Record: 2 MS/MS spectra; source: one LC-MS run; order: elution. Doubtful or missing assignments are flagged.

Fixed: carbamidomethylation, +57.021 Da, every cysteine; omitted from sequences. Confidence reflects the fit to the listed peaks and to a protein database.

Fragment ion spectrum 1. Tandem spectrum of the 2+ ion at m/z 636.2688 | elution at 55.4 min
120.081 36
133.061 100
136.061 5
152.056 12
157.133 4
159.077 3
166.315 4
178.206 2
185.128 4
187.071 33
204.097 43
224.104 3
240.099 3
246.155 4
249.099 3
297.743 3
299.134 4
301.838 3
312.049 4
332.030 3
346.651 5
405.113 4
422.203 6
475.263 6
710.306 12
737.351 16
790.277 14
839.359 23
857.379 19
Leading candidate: unidentified

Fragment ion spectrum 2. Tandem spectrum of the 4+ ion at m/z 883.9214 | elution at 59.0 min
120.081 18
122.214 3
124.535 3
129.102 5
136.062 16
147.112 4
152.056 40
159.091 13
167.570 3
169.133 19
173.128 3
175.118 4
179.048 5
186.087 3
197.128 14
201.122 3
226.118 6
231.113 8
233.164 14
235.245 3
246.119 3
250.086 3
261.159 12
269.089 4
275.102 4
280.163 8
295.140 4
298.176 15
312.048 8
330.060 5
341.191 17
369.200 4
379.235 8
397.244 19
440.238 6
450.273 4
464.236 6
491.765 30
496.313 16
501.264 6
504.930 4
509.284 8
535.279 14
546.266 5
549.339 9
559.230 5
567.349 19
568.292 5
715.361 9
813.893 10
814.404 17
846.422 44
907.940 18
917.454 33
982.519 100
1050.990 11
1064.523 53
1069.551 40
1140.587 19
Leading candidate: no confident match

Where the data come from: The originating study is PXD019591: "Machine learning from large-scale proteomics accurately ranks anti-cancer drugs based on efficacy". Organism(s): Homo sapiens. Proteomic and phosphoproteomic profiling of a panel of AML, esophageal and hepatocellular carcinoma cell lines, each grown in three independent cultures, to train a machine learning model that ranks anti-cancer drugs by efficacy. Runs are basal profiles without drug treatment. Recorded for this sample: material: cancer cell line. Proteins were cut into peptides with trypsin. MS instrument: Q Exactive Plus.